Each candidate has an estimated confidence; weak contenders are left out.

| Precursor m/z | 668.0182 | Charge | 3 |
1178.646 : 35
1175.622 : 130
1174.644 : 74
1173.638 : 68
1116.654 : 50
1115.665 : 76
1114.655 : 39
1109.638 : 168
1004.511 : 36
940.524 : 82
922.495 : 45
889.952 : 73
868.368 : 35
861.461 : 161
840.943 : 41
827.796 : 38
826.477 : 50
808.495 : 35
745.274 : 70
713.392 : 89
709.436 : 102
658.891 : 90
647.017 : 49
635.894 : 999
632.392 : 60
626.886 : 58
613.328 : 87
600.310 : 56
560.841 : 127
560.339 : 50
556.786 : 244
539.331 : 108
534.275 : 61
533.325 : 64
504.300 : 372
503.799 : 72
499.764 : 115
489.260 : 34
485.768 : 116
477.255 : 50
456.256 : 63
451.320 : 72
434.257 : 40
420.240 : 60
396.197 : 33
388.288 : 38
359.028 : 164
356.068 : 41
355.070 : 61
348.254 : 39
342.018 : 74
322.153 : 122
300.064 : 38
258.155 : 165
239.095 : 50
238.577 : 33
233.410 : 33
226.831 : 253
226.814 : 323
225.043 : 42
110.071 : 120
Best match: (tmtpro)-DLVNDHNIIQVDM(ox)R 0.99
Modifications: a TMTpro tag on the N-terminus and oxidation on M13
Elemental formula: C78[13C]7H141N23[15N]2O28S
Calculated monoisotopic mass: 2001.0274 Da
Error: +2.7 ppm
Backbone bonds with an ion: 8 of 13
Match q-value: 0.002
Precursor neutral mass: 2001.033 Da
Stretches of unproven order: N4-D5, I9-D12, M13-R14
Peak annotations:
322.153: y2+ +M(ox)R
1004.511: y8+
420.240: b1+ +(tmtpro)-D
533.325: b2+ +L
632.392: b3+ +V
861.461: b5+ +ND
499.764: b6++ +H
556.786: b7++ +N
613.328: b8++ +I
840.943: b12++
258.155: y2-CH4SO+
600.310: y5-CH4SO+
713.392: y6-CH4SO+
826.477: y7-CH4SO+
940.524: y8-CH4SO+
110.071: Imm-H

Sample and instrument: Proteins were digested with trypsin. Source instrument: Orbitrap Fusion Lumos.